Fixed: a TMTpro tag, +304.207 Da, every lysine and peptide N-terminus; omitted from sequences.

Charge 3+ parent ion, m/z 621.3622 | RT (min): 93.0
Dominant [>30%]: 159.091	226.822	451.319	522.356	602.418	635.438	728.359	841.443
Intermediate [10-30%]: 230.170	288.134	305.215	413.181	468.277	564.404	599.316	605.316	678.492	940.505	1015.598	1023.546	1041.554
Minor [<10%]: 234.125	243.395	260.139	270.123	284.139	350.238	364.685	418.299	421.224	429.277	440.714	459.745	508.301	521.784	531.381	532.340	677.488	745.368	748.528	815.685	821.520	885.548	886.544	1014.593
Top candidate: YMELVTWLAK
Confidence: 0.50
Other contenders: YMELISWLAK, 0.50
Another sequence also explains some of the peaks.
Neutral mass: 1861.065 Da
Ion assignments for the leading candidate: [(159.091, "imm. W"), (260.139, "int. TW-CO"), (270.123, "int. TW-H2O"), (288.134, "int. TW"), (305.215, "tag ion"), (451.319, "y(1)"), (468.277, "b(1)"), (522.356, "y(2)"), (599.316, "b(2)"), (635.438, "y(3)"), (728.359, "b(3)"), (821.520, "y(4)"), (841.443, "b(4)"), (940.505, "b(5)"), (1023.546, "b(6)-H2O"), (1041.554, "b(6)")]

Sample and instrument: The protease used was trypsin. These spectra were measured on Orbitrap Fusion Lumos.